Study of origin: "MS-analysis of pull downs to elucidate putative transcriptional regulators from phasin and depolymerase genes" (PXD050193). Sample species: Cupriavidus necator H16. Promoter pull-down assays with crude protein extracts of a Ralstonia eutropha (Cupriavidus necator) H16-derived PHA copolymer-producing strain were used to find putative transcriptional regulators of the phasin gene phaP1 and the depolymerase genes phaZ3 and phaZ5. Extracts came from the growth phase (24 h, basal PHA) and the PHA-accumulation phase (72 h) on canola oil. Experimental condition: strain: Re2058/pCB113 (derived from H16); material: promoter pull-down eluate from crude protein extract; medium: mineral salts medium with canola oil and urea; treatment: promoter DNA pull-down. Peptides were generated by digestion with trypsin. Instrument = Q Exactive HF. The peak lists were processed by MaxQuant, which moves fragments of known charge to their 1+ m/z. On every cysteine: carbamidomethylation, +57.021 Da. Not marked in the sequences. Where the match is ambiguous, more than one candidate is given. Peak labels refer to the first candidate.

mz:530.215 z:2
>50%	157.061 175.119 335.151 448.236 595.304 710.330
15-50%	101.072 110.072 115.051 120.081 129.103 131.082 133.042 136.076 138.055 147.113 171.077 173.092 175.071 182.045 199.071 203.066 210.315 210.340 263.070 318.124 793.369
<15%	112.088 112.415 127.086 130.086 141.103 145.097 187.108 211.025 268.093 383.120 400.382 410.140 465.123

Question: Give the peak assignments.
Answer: 175.119 y1 +R, 335.151 y2 +C, 448.236 y3 +L, 595.304 y4 +F, 710.330 y5 +D, 203.066 b2 +SD, 465.123 b4 +M(+15.99)D, 318.124 y2-NH3, 793.369 y6-CH4SO, 175.071 a2, 263.070 DM(+15.99) internal, 410.140 M(+15.99)DF internal, 112.088 R-NH3 immonium, 120.081 F immonium, 133.042 C(cam) immonium

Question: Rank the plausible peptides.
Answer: SDM(+15.99)DFLCR - confident